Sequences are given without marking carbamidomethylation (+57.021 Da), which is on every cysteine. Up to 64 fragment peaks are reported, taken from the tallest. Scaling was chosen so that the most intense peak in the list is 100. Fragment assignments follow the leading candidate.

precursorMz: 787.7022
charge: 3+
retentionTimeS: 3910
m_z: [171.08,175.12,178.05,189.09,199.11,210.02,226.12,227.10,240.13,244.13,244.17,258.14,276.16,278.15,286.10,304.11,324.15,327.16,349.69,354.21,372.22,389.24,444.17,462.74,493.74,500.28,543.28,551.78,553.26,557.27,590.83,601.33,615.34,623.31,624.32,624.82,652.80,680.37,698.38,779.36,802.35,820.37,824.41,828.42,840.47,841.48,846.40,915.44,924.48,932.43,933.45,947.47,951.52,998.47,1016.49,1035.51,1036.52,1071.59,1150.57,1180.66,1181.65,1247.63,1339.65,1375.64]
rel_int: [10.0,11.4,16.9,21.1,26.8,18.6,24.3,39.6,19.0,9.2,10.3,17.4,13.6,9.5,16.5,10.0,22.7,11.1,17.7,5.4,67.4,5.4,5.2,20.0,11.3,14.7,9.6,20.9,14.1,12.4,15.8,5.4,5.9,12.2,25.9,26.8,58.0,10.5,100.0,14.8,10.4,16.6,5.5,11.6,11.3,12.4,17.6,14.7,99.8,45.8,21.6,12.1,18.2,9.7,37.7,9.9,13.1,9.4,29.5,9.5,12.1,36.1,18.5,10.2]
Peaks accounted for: 171.08 = b2-H2O, 189.09 = b2, 199.11 = internal PT, 226.12 = internal PQ, 227.10 = internal PE, 258.14 = y2-NH3, 286.10 = b3-H2O, 304.11 = b3, 324.15 = internal PPE, 327.16 = internal PTGA, 349.69 = y7^2, 354.21 = y3-H2O, 372.22 = y3, 444.17 = b5-H2O, 462.74 = y9^2, 500.28 = y5, 557.27 = b11-H3PO4^2, 601.33 = y6, 624.32 = y12^2, 624.82 = y12^2 13C, 680.37 = y7-H2O, 698.38 = y7, 802.35 = b8-H2O, 820.37 = b8, 915.44 = b9-H2O, 924.48 = y9, 933.45 = b9, 1016.49 = b10-H3PO4, 1035.51 = y10-H2O, 1150.57 = y11, 1247.63 = y12
Suggested sequence: TSDSAEKTIT[Phospho]PPEPEPTGAPQK
Estimated confidence: 0.98
Molecular formula: C97H158N25O41P
Calculated monoisotopic mass: 2360.0785 Da
Backbone bonds with an ion: 11 of 21
Stretches of unproven order: T1-S2, S4-T8, P12-E13, P14-E15, G18-A19, P20-K22

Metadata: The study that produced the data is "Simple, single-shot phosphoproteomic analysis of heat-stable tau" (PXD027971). Organisms in this study: Macaca mulatta and Rattus norvegicus. Sample details: material: dorsolateral prefrontal cortex; time: 28.6 years of age; age group: aged; extract: heat-stable fraction, total lysate (unenriched). The proteins had been digested by trypsin. MS/MS acquired on Q Exactive.